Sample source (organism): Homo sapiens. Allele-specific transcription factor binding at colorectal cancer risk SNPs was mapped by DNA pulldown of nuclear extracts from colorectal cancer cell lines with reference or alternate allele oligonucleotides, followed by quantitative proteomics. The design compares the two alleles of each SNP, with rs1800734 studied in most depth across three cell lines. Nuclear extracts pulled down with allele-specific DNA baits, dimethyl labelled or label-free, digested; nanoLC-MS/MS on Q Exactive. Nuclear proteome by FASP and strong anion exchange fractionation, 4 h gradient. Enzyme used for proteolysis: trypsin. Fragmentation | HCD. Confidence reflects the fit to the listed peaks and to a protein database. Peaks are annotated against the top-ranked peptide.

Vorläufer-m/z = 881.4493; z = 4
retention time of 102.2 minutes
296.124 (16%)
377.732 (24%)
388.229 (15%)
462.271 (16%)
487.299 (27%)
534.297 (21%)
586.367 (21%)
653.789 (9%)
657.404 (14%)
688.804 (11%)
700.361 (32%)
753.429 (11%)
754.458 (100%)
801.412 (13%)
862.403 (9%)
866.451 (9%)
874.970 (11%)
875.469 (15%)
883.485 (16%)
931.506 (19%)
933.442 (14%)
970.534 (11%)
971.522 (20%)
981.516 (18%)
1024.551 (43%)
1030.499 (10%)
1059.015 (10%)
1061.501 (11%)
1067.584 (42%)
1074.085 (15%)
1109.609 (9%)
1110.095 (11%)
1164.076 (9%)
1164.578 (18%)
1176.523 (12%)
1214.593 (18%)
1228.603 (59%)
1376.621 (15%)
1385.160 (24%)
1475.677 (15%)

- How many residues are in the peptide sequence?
  It contains 32 residues.

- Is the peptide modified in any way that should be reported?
  Modifications to report: none.

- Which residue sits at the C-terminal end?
  Arginine, written R.

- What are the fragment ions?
  388.229 y4+ | 487.299 y5+ | 586.367 y6+ | 657.404 y7+ | 754.458 y8+ | 377.732 y8++ | 970.534 y10+ | 1067.584 y11+ | 534.297 y11++ | 874.970 y17++ | 931.506 y18++ | 1024.551 y19++ | 1074.085 y20++ | 1109.609 y21++ | 862.403 b7+ | 933.442 b8+ | 1061.501 b9+ | 1176.523 b10+ | 1376.621 b12+ | 688.804 b12++ | 1475.677 b13+ | 1030.499 b17++ | 1059.015 b18++ | 1164.076 b20++ | 1228.603 b21++ | 1385.160 b24++ | 866.451 y17-NH3++ | 875.469 y17++ M+1 | 1164.578 b20++ M+1

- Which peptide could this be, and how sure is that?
  1. SFDQRDLAQDEAVWLERGPLEPSEPAVVAAAR, probability 0.99

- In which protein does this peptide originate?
  DNA-3-methyladenine glycosylase (MPG, P29372), residues 230 to 261.

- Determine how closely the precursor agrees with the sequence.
  Theory gives m/z 881.4458; the error is then +4.0 ppm.

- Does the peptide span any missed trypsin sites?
  Uncut after R5 and R17; total 2.